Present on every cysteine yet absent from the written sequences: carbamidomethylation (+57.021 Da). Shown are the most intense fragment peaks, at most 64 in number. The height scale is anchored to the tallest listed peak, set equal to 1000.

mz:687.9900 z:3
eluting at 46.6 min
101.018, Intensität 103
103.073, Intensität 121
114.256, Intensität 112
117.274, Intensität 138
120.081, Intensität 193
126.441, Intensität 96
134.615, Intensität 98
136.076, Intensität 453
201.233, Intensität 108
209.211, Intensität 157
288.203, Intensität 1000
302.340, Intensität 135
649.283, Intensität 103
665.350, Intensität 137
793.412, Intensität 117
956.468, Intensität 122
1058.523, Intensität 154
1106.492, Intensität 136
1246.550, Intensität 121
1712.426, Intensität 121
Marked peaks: nothing assigned
Possible identities: none found

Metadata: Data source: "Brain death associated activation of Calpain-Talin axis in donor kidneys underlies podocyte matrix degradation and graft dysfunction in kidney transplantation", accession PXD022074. The material is from Homo sapiens. Proteins were subjected to digestion with trypsin. Instrument for these spectra: Q Exactive HF.